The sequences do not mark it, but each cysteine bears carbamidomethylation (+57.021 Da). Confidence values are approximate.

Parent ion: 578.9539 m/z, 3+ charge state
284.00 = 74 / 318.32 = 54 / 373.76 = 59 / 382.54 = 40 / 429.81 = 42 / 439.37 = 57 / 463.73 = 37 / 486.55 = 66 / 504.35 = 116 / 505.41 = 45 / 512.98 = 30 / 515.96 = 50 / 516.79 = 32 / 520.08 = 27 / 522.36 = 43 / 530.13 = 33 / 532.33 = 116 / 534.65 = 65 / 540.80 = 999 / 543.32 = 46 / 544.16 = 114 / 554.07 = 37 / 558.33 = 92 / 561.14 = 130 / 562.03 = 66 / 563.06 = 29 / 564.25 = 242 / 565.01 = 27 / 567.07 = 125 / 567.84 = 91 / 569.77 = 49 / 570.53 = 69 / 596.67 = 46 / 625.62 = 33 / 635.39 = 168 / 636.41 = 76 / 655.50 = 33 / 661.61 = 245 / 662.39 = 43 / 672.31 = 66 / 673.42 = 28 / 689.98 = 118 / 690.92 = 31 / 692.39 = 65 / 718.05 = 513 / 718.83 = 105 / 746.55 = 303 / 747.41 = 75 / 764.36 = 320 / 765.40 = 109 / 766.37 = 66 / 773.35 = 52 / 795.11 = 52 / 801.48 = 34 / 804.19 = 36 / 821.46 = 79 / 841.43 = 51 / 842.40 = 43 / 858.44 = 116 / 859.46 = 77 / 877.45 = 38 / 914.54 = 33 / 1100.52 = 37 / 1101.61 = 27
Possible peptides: no reliable match

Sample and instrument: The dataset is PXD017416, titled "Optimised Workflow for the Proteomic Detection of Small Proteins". Origin (species): Bacillus subtilis subsp. subtilis str. 168. For digestion, trypsin was used. Fragmentation type: CID. Fragments were measured at unit resolution, so match them within 0.5 m/z.